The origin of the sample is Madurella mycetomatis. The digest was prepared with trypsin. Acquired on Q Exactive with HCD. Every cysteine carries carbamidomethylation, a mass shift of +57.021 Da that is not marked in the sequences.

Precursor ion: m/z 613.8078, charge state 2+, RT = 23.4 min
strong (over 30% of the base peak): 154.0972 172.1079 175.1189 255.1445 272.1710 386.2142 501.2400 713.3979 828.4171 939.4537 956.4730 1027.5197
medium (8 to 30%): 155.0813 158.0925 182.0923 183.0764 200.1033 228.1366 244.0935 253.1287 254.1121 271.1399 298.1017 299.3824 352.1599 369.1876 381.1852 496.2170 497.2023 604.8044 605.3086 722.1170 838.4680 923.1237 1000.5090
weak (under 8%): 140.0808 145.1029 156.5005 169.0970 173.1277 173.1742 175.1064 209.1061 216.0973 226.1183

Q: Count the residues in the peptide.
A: 11 residues in total.

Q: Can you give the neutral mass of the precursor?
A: 1225.601 Da, obtained as 2 × (m/z − 1.00728).

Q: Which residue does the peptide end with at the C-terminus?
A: That is arginine (R).

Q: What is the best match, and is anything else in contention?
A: QAAQDVLDNPR
How sure: 0.99

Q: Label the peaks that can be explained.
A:
386.2142  y3
828.4171  y7
713.3979  y6
272.1710  y2
175.1189  y1
1027.5197  y9
255.1445  y2-NH3
172.1079  a2
501.2400  y4
939.4537  y8-NH3
956.4730  y8
182.0923  b2-H2O
271.1399  b3
200.1033  b2
183.0764  b2-NH3
254.1121  b3-NH3
369.1876  y3-NH3
497.2023  b5-NH3
605.3086  parent-H2O(2+) isotope
244.0935  int QD
496.2170  b5-H2O
253.1287  b3-H2O
604.8044  parent-H2O(2+)
158.0925  y1-NH3
381.1852  b4-H2O
216.0973  int QD-CO

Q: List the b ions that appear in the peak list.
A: b2 and b3.

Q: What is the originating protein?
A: GTPase-activating protein GYP7 (MMYC01_209000, A0A175VV64), residues 349 to 359.